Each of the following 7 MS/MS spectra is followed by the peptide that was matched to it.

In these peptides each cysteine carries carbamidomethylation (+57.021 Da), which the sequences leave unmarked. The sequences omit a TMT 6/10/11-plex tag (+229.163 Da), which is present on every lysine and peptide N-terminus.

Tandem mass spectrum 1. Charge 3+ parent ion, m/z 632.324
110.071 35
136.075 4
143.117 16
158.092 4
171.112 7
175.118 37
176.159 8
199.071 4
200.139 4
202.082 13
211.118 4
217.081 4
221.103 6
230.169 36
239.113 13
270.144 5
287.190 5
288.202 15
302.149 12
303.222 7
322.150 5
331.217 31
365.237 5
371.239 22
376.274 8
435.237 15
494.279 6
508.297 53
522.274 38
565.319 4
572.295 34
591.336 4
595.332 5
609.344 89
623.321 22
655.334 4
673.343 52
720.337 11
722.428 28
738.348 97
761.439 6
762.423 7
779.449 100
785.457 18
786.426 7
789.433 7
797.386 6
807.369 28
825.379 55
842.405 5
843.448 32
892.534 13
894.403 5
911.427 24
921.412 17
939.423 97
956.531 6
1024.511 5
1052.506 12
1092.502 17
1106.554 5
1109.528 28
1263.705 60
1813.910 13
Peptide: YETDSNLGITHM(+15.99)LR
How sure: 99%
Next best: none in contention
Explained intensity: 84% | Order not fixed by the main ion series: Y1-E2
Explained peaks:
175.118  y1+
288.202  y2+
435.237  y3+
572.295  y4+
673.343  y5+
786.426  y6+
843.448  y7+
956.531  y8+
522.274  b2+
623.321  b3+
738.348  b4+
825.379  b5+
939.423  b6+
1052.506  b7+
1109.528  b8+
158.092  y1-NH3+
371.239  y3-CH4SO+
508.297  y4-CH4SO+
609.344  y5-CH4SO+
655.334  y5-H2O+
722.428  y6-CH4SO+
779.449  y7-CH4SO+
892.534  y8-CH4SO+
720.337  b4-H2O+
807.369  b5-H2O+
921.412  b6-H2O+
1092.502  b8-NH3+
365.237  a1+
494.279  a2+
595.332  a3+
797.386  a5+
911.427  a6+
1024.511  a7+
143.117  internal-LG-CO
171.112  internal-LG
199.071  internal-TD-H2O
202.082  internal-SN
211.118  internal-TH-CO
217.081  internal-TD
221.103  internal-TH-H2O
239.113  internal-TH
110.071  Imm-H
136.075  Imm-Y
230.169  cleaved tag

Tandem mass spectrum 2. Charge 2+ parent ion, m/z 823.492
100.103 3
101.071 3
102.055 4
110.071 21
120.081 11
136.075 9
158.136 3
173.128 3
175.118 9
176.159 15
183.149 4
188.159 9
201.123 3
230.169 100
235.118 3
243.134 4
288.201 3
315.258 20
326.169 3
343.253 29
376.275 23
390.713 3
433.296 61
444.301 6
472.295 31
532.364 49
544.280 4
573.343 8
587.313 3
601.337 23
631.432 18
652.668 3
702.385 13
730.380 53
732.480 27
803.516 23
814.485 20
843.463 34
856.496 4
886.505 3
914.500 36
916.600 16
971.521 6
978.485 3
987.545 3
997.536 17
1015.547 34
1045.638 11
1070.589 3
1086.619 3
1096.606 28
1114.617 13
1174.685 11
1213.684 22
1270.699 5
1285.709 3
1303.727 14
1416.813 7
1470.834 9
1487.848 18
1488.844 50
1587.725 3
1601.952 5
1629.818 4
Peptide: LEEELATVVGK
How sure: 99%
Next best: none in contention
Explained intensity: 77% | Order not fixed by the main ion series: none
Explained peaks:
376.275  y1+
433.296  y2+
532.364  y3+
631.432  y4+
732.480  y5+
803.516  y6+
916.600  y7+
1045.638  y8+
1174.685  y9+
1303.727  y10+
343.253  b1+
472.295  b2+
601.337  b3+
730.380  b4+
843.463  b5+
914.500  b6+
1015.547  b7+
1114.617  b8+
1213.684  b9+
1270.699  b10+
1285.709  y10-H2O+
997.536  b7-H2O+
1096.606  b8-H2O+
315.258  a1+
444.301  a2+
573.343  a3+
702.385  a4+
886.505  a6+
1086.619  a8+
814.485  precursor-H2O++
173.128  internal-TV-CO
201.123  internal-TV
243.134  internal-EL
102.055  Imm-E
230.169  cleaved tag

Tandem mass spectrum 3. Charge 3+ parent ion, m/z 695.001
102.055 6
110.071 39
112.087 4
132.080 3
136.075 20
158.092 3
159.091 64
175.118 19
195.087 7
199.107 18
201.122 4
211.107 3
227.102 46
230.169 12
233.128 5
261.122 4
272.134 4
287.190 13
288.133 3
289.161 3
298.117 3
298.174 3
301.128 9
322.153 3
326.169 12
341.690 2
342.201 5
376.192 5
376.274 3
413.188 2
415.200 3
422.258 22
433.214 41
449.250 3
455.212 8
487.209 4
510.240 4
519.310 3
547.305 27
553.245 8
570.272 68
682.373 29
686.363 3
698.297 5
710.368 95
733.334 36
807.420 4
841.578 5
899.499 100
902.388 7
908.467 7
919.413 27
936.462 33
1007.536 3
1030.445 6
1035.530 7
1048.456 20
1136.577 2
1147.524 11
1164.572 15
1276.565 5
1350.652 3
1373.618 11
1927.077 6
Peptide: GYPYPEVEWYHGSNR
How sure: 99%
Next best: none in contention
Explained intensity: 83% | Order not fixed by the main ion series: Y2-P3
Explained peaks:
175.118  y1+
289.161  y2+
376.192  y3+
433.214  y4+
570.272  y5+
733.334  y6+
919.413  y7+
1048.456  y8+
1147.524  y9+
1276.565  y10+
1373.618  y11+
287.190  b1+
547.305  b3+
710.368  b4+
807.420  b5+
936.462  b6+
1035.530  b7+
1164.572  b8+
1350.652  b9+
158.092  y1-NH3+
272.134  y2-NH3+
415.200  y4-H2O+
553.245  y5-NH3+
902.388  y7-NH3+
1030.445  y8-H2O+
422.258  a2+
519.310  a3+
682.373  a4+
908.467  a6+
1007.536  a7+
1136.577  a8+
195.087  internal-HG
199.107  internal-PE-CO
227.102  internal-PE
233.128  internal-YP-CO
261.122  internal-YP
301.128  internal-YH
326.169  internal-PEV
455.212  internal-PEVE
487.209  internal-WYH
102.055  Imm-E
110.071  Imm-H
112.087  Imm-R-NH3
136.075  Imm-Y
159.091  Imm-W
230.169  cleaved tag

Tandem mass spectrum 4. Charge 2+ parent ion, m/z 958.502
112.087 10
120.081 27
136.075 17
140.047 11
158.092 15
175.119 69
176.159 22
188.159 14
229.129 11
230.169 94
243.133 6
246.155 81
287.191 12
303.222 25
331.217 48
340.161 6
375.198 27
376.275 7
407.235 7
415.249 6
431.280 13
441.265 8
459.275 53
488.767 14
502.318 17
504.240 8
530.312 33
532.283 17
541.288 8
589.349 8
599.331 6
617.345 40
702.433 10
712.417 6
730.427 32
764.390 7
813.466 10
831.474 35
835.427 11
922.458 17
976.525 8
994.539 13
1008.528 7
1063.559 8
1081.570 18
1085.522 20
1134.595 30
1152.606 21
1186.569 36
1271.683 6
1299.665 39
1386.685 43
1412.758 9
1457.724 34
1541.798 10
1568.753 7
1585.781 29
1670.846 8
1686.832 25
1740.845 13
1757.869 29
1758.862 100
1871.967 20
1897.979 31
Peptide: TQASLTYSAFLEEAR
How sure: 99%
Next best: none in contention
Explained intensity: 76% | Order not fixed by the main ion series: none
Explained peaks:
175.119  y1+
246.155  y2+
375.198  y3+
504.240  y4+
764.390  y6+
835.427  y7+
922.458  y8+
1085.522  y9+
1186.569  y10+
1386.685  y12+
1457.724  y13+
1585.781  y14+
331.217  b1+
459.275  b2+
530.312  b3+
617.345  b4+
730.427  b5+
831.474  b6+
994.539  b7+
1081.570  b8+
1152.606  b9+
1299.665  b10+
1412.758  b11+
1541.798  b12+
1670.846  b13+
158.092  y1-NH3+
229.129  y2-NH3+
1568.753  y14-NH3+
441.265  b2-H2O+
599.331  b4-H2O+
712.417  b5-H2O+
813.466  b6-H2O+
976.525  b7-H2O+
1063.559  b8-H2O+
1134.595  b9-H2O+
303.222  a1+
431.280  a2+
502.318  a3+
589.349  a4+
702.433  a5+
1271.683  a10+
243.133  internal-LE
112.087  Imm-R-NH3
120.081  Imm-F
136.075  Imm-Y
230.169  cleaved tag

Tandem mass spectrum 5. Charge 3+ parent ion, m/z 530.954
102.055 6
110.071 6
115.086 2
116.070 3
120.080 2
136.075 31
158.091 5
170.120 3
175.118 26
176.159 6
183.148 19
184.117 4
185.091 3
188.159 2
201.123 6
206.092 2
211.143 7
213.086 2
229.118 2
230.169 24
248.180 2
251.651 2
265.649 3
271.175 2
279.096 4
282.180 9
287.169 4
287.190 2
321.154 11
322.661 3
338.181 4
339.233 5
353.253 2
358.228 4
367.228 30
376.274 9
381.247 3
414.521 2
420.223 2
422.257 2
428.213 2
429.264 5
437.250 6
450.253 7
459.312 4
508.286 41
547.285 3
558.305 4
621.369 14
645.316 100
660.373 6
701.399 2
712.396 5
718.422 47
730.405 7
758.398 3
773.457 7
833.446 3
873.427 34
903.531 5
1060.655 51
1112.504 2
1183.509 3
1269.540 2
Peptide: HYDIDPIAVYR
How sure: 99%
Next best: none in contention
Explained intensity: 74% | Order not fixed by the main ion series: none
Explained peaks:
175.118  y1+
338.181  y2+
437.250  y3+
508.286  y4+
621.369  y5+
718.422  y6+
833.446  y7+
367.228  b1+
184.117  b1++
265.649  b2++
645.316  b3+
758.398  b4+
873.427  b5+
158.091  y1-NH3+
321.154  y2-NH3+
420.223  y3-NH3+
701.399  y6-NH3+
428.213  b5-H2O++
339.233  a1+
730.405  a4+
183.148  internal-PI-CO
185.091  internal-DP-CO
201.123  internal-DI-CO
211.143  internal-PI
213.086  internal-DP
229.118  internal-DI
279.096  internal-YD
282.180  internal-PIA
381.247  internal-PIAV
110.071  Imm-H
136.075  Imm-Y
230.169  cleaved tag

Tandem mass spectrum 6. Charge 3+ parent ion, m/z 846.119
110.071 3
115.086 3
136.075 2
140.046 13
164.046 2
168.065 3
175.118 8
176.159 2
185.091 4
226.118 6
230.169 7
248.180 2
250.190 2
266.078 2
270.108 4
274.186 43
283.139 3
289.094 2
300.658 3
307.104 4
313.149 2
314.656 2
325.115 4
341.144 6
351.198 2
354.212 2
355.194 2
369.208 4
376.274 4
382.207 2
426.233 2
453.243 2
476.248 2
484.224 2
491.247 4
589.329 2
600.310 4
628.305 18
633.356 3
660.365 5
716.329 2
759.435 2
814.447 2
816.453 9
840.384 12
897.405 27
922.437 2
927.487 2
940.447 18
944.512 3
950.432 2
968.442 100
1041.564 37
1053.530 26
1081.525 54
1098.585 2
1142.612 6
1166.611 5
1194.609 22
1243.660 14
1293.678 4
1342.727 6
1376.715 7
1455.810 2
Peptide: TCHPDGAILVTTPQGVAISDVR
How sure: 99%
Next best: none in contention
Explained intensity: 86% | Order not fixed by the main ion series: T1-C2, P4-D5, S19-D20
Explained peaks:
175.118  y1+
274.186  y2+
476.248  y4+
589.329  y5+
660.365  y6+
759.435  y7+
816.453  y8+
944.512  y9+
1041.564  y10+
1142.612  y11+
1243.660  y12+
1342.727  y13+
1455.810  y14+
491.247  b2+
628.305  b3+
314.656  b3++
840.384  b5+
897.405  b6+
968.442  b7+
1081.525  b8+
1194.609  b9+
1293.678  b10+
927.487  y9-NH3+
950.432  b7-H2O+
1376.715  b11-H2O+
600.310  a3+
940.447  a7+
1053.530  a8+
1166.611  a9+
226.118  internal-PQ
270.108  internal-PDG
283.139  internal-PQG
341.144  internal-PDGA
382.207  internal-PQGV
453.243  internal-PQGVA
110.071  Imm-H
230.169  cleaved tag

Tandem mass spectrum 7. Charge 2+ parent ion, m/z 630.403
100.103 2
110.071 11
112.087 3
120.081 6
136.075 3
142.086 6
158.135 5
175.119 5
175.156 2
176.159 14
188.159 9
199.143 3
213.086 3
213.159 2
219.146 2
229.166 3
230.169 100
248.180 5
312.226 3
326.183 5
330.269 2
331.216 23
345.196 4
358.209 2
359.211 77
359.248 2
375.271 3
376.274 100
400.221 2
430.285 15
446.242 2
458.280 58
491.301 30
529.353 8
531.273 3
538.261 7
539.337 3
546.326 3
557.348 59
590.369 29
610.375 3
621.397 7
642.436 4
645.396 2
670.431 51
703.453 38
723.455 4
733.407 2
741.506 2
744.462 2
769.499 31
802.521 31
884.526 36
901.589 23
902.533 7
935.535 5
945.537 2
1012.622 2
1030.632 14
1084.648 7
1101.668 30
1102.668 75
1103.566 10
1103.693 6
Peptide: EVVLVDK
How sure: 99%
Next best: none in contention
Explained intensity: 72% | Order not fixed by the main ion series: none
Explained peaks:
376.274  y1+
491.301  y2+
590.369  y3+
703.453  y4+
802.521  y5+
901.589  y6+
359.211  b1+
458.280  b2+
557.348  b3+
670.431  b4+
769.499  b5+
884.526  b6+
359.248  y1-NH3+
539.337  b3-H2O+
331.216  a1+
430.285  a2+
529.353  a3+
642.436  a4+
741.506  a5+
621.397  precursor-H2O++
199.143  internal-VV
213.159  internal-VL
312.226  internal-VVL
230.169  cleaved tag

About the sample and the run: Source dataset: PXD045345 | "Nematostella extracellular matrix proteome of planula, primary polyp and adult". Species of origin: Nematostella vectensis. The proteins underwent trypsin digestion. MS instrument: Q Exactive.